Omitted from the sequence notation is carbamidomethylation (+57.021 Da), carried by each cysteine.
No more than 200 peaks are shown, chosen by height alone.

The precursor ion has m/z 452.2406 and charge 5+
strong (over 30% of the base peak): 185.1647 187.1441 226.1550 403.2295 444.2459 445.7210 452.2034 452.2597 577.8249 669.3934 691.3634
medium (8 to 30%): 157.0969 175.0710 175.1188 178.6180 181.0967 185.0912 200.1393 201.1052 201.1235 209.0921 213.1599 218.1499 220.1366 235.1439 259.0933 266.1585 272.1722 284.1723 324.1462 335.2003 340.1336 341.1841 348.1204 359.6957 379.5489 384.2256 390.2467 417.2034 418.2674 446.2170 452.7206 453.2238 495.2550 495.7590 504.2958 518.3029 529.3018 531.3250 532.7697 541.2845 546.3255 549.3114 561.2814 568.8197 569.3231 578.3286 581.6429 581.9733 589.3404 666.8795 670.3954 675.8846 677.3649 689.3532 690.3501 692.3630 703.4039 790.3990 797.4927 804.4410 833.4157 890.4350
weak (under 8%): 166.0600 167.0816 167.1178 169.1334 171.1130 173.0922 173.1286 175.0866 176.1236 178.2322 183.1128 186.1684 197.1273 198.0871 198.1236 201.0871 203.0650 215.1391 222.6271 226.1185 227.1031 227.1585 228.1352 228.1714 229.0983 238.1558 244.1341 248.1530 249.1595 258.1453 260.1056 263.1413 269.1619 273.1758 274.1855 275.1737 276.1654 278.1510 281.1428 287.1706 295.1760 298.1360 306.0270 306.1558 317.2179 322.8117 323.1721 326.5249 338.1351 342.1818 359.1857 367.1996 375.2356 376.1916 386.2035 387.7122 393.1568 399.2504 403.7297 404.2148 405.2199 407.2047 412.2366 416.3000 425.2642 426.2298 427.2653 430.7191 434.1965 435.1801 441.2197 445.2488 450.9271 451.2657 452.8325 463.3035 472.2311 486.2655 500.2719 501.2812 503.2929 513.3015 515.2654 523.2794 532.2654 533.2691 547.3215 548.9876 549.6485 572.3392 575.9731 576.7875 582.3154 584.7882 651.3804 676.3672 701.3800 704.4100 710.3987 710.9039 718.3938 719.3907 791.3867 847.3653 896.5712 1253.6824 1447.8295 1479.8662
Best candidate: AKSPMPKS(+79.97)PVEEVKPKPEAK [near certain, 99%]
Elemental formula: C97H166N25O32PS
Bonds covered: 12 of 19
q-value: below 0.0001
Ion assignments: 183.1128 (b2-NH3) | 200.1393 (b2) | 201.1235 (y2-NH3) | 218.1499 (y2) | 222.6271 (y4^2+) | 269.1619 (b3-H2O) | 287.1706 (b3) | 335.2003 (y6^2+) | 367.1996 (b4-NH3) | 384.2256 (b4) | 390.2467 (y7-H2O^2+) | 393.1568 (internal-PKS(+79.97)) | 399.2504 (y7^2+) | 405.2199 (b8-H3PO4^2+) | 444.2459 (y4) | 445.2488 (y4 13C) | 504.2958 (y9-H2O^2+) | 513.3015 (y9^2+) | 515.2654 (b5) | 568.8197 (y10-H2O^2+) | 569.3231 (y10-H2O^2+ 13C) | 572.3392 (y5) | 577.8249 (y10^2+) | 578.3286 (y10^2+ 13C) | 581.6429 (y15^3+) | 581.9733 (y15^3+ 13C) | 651.3804 (y6-H2O) | 666.8795 (y12-H2O^2+) | 669.3934 (y6) | 670.3954 (y6 13C) | 675.8846 (y12^2+) | 710.3987 (y13-H3PO4^2+) | 710.9039 (y13-H3PO4^2+ 13C) | 797.4927 (y7)

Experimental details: Sample species: Mus musculus. Sample conditions: strain: C57; material: sensorimotor cortex homogenate; treatment: monomeric alpha-synuclein (control); time: 3 months post-injection; extract: phosphopeptide enrichment (PolyMAC). Cleavage enzyme: trypsin. These are HCD spectra acquired on Orbitrap Fusion Lumos.